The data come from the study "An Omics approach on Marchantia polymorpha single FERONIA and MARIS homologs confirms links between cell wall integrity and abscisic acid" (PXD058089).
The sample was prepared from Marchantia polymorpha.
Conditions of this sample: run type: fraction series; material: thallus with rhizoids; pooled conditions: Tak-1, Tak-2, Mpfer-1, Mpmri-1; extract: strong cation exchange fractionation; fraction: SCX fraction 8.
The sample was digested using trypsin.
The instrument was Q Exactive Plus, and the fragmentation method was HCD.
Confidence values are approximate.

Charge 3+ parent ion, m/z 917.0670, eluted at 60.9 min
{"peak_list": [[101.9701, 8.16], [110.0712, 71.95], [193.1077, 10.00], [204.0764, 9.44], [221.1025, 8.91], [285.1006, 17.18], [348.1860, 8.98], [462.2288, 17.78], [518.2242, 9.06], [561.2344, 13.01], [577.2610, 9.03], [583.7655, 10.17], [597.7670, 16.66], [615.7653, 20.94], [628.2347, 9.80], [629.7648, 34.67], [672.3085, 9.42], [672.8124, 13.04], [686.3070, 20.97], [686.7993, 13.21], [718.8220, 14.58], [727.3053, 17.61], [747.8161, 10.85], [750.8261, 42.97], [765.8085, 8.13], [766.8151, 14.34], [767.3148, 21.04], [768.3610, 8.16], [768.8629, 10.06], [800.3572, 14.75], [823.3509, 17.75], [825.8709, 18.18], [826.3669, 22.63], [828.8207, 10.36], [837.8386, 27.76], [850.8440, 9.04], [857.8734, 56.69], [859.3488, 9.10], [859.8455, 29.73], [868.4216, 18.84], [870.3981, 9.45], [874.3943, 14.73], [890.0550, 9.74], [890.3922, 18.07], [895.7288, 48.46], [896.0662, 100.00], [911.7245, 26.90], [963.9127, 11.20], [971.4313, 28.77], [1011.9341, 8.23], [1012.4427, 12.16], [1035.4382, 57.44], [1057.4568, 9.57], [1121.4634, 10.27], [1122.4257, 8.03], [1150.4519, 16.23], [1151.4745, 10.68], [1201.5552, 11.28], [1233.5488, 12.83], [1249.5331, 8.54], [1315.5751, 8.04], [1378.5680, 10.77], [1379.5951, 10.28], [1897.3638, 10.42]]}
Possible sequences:
  HM(ox)DDLVGHAEHLEVDPDVM(ox)DNNSK | high
Modifications: oxidation on M2 and oxidation on M19 | Intensity explained: 58% | Bond coverage: 13 of 23 | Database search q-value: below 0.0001 | Protein: glutamate synthase (NADH) (Mp_1g25420, A0AAF6AU64) | Species: Marchantia polymorpha | Stretches of unproven order: H1-M2, D3-L5, G7-E10, P16-D17, V18-M19, N22-K24
Peak identities:
- 110.0712: imm H
- 221.1025: b2-CH4SO
- 285.1006: b2
- 348.1860: y3
- 462.2288: y4
- 518.2242: y9^2
- 561.2344: b10^2
- 577.2610: y5
- 628.2347: b5
- 629.7648: b11^2
- 686.3070: b12^2
- 727.3053: b6
- 750.8261: b13^2
- 800.3572: b14^2
- 823.3509: y7
- 857.8734: b15^2
- 895.7288: prec-CH4SO^3
- 896.0662: prec-CH4SO^3 isotope
- 963.9127: b17^2
- 971.4313: y9-CH4SO
- 1011.9341: y18^2
- 1012.4427: y18^2 isotope
- 1035.4382: y9
- 1121.4634: b10
- 1150.4519: y10
- 1249.5331: y11
- 1378.5680: y12